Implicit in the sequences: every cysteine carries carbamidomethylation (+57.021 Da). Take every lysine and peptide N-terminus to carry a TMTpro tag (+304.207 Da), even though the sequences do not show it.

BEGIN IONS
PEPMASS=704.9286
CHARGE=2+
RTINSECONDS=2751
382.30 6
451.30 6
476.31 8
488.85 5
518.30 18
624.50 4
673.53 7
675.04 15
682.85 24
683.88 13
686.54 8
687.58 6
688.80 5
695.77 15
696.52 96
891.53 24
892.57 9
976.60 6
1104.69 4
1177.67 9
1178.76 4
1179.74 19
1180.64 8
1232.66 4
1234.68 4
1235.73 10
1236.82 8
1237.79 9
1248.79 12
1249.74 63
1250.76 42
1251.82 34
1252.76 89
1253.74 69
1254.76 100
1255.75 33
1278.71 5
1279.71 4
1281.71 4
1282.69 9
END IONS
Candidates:
1. GRPGQTGK - 0.90
Precursor mass error: -1.2 ppm | Taxon: Homo sapiens | Measured neutral mass: 1407.843 Da | Stretches of unproven order: G1-R2, P3-G7
Peak identities:
891.53  y6
518.30  b2
695.77  p-H2O^2+
892.57  y6 isotope
451.30  y1

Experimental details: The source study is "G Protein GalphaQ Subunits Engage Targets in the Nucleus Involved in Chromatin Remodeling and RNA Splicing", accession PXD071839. Material from Homo sapiens was analysed. Recorded for this sample: strain: HEK293A; material: cells; extract: streptavidin pulldown of biotinylated proteins; multiplexed conditions: Galphaq(Q209L)-TurboID, Galphaq(wild type)-TurboID, TurboID-CaaX control. Proteolysis was carried out with trypsin. The fragmentation method was CID, and the measurements were made on Orbitrap Fusion. Fragment m/z values are accurate only to about 0.5.